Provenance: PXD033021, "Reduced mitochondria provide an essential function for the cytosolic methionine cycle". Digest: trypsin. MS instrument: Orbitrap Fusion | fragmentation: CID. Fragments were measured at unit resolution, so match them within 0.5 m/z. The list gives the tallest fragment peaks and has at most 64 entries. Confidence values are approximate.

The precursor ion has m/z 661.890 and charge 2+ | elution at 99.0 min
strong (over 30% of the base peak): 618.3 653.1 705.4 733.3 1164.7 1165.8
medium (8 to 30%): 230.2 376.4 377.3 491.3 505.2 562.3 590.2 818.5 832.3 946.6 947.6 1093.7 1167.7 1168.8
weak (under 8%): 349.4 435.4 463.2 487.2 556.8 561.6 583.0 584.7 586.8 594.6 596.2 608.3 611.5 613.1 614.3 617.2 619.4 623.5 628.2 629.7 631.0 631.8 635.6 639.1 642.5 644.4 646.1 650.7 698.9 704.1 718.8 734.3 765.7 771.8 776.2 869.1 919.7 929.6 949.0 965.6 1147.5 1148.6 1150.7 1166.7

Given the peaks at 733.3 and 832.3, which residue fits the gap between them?
The distance between the peaks is 99.0, which fits the residue mass of valine (V), 99.1.

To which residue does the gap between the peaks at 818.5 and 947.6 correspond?
Observed 129.1, residue mass 129.0, matched to glutamate (E).

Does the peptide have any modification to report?
Yes, record a TMT 6/10/11-plex tag on the N-terminus and a TMT 6/10/11-plex tag on K7.

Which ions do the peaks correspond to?
m/z 349.4: a_1
m/z 376.4: y_1
m/z 463.2: a_2
m/z 491.3: b_2
m/z 505.2: y_2
m/z 562.3: a_3
m/z 590.2: b_3
m/z 618.3: y_3
m/z 619.4: y_3+i
m/z 653.1: precursor-H2O^2
m/z 705.4: b_4
m/z 733.3: y_4
m/z 734.3: y_4+i
m/z 818.5: b_5
m/z 832.3: y_5
m/z 946.6: y_6
m/z 947.6: b_6

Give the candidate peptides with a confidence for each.
[TMT6plex]-FNVDIEK[TMT6plex]
Certainty: 0.99